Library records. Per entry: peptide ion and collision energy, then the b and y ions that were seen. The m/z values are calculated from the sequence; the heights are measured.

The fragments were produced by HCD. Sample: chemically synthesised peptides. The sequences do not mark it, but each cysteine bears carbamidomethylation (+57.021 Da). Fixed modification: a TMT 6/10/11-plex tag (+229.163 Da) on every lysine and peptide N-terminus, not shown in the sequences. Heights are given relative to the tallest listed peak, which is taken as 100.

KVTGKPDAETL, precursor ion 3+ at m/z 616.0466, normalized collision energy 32
132.102 29 y1
233.150 86 y2
294.218 86 b1^2
343.752 86 b2^2
394.276 57 b3^2
587.428 57 b1
645.309 43 y6
707.455 100 b7^2
742.974 29 b8^2
807.495 100 b9^2
858.019 29 b10^2
1059.588 29 y8
1160.636 14 y9
1259.704 29 y10

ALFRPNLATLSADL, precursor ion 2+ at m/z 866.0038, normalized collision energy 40
132.102 31 y1
247.129 72 y2
301.207 100 b1
414.291 81 b2
521.324 25 b7^2
556.843 53 b8^2
561.360 62 b3
607.366 89 b9^2
663.908 51 b10^2
707.424 54 b11^2
717.461 18 b4
742.943 10 b12^2
800.456 40 b13^2
928.557 15 b6
1112.678 11 b8
1213.725 19 b9
1317.716 7 y12
1430.800 7 y13

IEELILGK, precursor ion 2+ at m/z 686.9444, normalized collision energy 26
343.254 87 b1
376.276 47 y1
433.297 100 y2
472.297 29 b2
546.381 74 y3
601.339 39 b3
659.465 43 y4
714.424 36 b4
772.549 35 y5
827.508 65 b5
901.592 32 y6
940.592 66 b6
997.613 24 b7
1030.635 74 y7

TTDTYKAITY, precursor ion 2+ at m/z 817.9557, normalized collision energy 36
182.081 2 y1
283.129 4 y2
331.218 20 b1
432.266 9 b2
547.292 69 b3
584.834 62 b6^2
620.353 100 b7^2
648.340 20 b4
676.895 50 b8^2
727.419 19 b9^2
811.404 19 b5
824.508 15 y5
987.571 7 y6
1088.619 17 y7
1168.661 5 b6
1203.646 4 y8
1239.698 2 b7
1304.694 7 y9

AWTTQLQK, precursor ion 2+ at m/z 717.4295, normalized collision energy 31
301.207 100 b1
376.276 66 y1
487.287 60 b2
504.334 50 y2
567.329 3 y7^2
588.334 39 b3
617.418 43 y3
689.382 31 b4
745.477 34 y4
817.441 51 b5
846.525 57 y5
930.525 44 b6
947.572 78 y6
1058.583 38 b7
1133.652 79 y7

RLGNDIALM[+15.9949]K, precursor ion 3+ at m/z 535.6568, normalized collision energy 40
193.639 2 b1^2
335.714 3 b4^2
376.276 13 y1
386.271 1 b1
393.227 100 b5^2
449.769 13 b6^2
485.288 18 b7^2
523.311 5 y2
541.830 5 b8^2
636.395 2 y3
670.420 2 b4
707.432 2 y4
785.447 13 b5
898.531 3 b6
969.568 6 b7
1082.652 2 b8

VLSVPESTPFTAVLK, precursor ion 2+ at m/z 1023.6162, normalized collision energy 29
329.239 16 b1
376.276 15 y1
442.323 18 b2
489.360 12 y2
529.355 29 b3
588.428 5 y3
628.423 94 b4
659.465 4 y4
709.908 6 y11^2
760.513 3 y5
854.518 5 b6
941.551 5 b7
1004.634 21 y7
1042.598 13 b8
1105.682 5 y8
1192.714 7 y9
1286.719 2 b10
1321.756 2 y10
1387.767 2 b11
1418.809 100 y11
1458.804 2 b12
1517.878 7 y12
1557.873 5 b13
1604.910 11 y13
1670.957 5 b14
1717.994 9 y14

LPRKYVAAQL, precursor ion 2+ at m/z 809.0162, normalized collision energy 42
132.102 4 y1
260.160 6 y2
343.254 100 b1
558.868 35 b5^2
596.408 24 b3
608.403 51 b6^2
637.893 9 y9^2
643.921 63 b7^2
679.440 40 b8^2
743.469 33 b9^2
1021.624 9 y7
1116.729 6 b5
1274.778 26 y9
1286.835 11 b7

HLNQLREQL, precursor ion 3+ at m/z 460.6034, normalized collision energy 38
132.102 6 y1
184.118 13 b1^2
240.660 3 b2^2
297.682 18 b3^2
361.711 7 b4^2
367.229 100 b1
418.253 1 b5^2
480.313 16 b2
496.304 5 b6^2
545.304 13 y4
560.825 6 b7^2
594.356 11 b3
624.854 4 b8^2
658.388 13 y5
722.415 3 b4
786.447 9 y6
900.490 5 y7

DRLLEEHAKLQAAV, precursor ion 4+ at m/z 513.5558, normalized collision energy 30
118.086 18 y1
189.123 19 y2
260.160 3 y3
345.197 3 b1
374.875 26 b7^3
398.554 14 b8^3
428.758 10 b5^2
493.279 24 b6^2
517.642 71 y12^3
555.335 79 b10^3
561.809 33 b7^2
569.675 1 y13^3
597.327 6 b8^2
598.021 100 b11^3
598.353 99 y9^2
621.700 90 b12^3
645.379 53 b13^3
858.561 2 y6

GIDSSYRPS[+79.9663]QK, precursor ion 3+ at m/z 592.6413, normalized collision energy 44
287.192 41 b1
376.276 73 y1
400.276 25 b2
504.334 16 y2
504.769 25 b7^2
515.303 100 b3
553.296 7 b8^2
602.335 50 b4
689.367 53 b5
852.430 12 b6
1008.531 7 b7

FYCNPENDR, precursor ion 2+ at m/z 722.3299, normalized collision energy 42
175.119 100 y1
290.146 7 y2
377.239 36 b1
404.189 19 y3
534.214 1 y8^2
540.302 22 b2
630.284 17 y5
700.333 20 b3
744.327 5 y6
814.376 23 b4
904.358 5 y7
911.428 2 b5
1040.471 2 b6
1067.421 8 y8

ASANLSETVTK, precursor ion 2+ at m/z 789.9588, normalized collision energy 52
301.207 100 b1
376.276 22 y1
388.239 85 b2
459.276 41 b3
477.323 14 y2
573.319 54 b4
576.392 3 y3
677.440 1 y4
686.403 11 b5
773.435 6 b6
902.478 2 b7

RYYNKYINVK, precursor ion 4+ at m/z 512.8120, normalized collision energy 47
193.639 9 b1^2
275.171 3 b2^2
356.703 2 b3^2
376.276 100 y1
395.238 10 b5^3
413.724 9 b4^2
449.592 10 b6^3
475.344 30 y2
487.287 7 b7^3
525.301 7 b8^3
589.387 43 y3
592.353 9 b5^2
673.885 9 b6^2
702.471 9 y4
712.398 2 b3
730.427 6 b7^2
787.448 5 b8^2
826.441 17 b4